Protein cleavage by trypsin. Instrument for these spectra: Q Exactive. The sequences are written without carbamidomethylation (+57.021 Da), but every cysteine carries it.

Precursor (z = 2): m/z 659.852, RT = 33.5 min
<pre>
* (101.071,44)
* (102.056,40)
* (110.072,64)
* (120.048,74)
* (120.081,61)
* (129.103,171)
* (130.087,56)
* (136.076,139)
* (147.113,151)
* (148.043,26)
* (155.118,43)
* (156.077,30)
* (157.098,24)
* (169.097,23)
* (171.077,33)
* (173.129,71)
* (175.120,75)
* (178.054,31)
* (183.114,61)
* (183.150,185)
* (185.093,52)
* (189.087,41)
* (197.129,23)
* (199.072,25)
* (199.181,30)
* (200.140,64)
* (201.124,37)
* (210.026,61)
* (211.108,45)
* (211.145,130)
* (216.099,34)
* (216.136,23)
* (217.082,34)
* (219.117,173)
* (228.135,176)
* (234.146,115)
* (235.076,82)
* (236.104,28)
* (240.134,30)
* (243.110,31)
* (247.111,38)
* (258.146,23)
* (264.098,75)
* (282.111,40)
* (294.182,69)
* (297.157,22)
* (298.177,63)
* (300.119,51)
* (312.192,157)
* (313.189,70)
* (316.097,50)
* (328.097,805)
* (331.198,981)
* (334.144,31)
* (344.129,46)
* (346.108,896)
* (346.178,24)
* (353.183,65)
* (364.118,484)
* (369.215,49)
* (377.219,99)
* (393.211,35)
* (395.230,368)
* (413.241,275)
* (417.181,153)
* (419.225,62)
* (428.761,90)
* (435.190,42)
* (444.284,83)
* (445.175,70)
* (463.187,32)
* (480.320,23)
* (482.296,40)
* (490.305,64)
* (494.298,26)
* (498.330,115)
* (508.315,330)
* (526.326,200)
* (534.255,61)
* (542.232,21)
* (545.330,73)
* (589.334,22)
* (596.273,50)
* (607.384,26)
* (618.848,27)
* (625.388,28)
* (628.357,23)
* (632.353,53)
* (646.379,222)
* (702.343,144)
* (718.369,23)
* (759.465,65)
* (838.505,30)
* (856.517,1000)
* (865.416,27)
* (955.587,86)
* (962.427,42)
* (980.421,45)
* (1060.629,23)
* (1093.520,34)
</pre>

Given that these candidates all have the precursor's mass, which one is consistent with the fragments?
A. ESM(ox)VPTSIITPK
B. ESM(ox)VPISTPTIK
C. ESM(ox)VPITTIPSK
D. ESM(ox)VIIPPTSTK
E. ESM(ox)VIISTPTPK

Candidate C. A count of matched b and y ions gives 8 for A, 9 for B, 13 for C, 7 for D and 7 for E.

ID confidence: 0.99
Fragment ions: a(1) 102.056, y(1)-H2O 129.103, y(1)-NH3 130.087, y(1) 147.113, internal-PS-CO 157.098, internal-PI-CO 183.150, internal-PS 185.093, a(2) 189.087, internal-VP 197.129, b(2)-H2O 199.072, internal-PI 211.145, y(2)-H2O 216.136, b(2) 217.082, internal-M(ox)V-CO 219.117, y(2) 234.146, internal-SM(ox) 235.076, internal-M(ox)V 247.111, internal-PIT-H2O 294.182, internal-IPS 298.177, b(3)-CH4SO 300.119, internal-PIT 312.192, y(3)-H2O 313.189, y(3) 331.198, internal-SM(ox)V 334.144, b(3)-H2O 346.108, b(3) 364.118, internal-PITT 413.241, y(8) 2+ 428.761, a(4) 435.190, y(4) 444.284, b(4)-H2O 445.175, b(4) 463.187, internal-PITTI 526.326, b(5)-H2O 542.232, y(5) 545.330, y(6) 646.379, y(7) 759.465, y(8)-H2O 838.505, y(8) 856.517, y(9) 955.587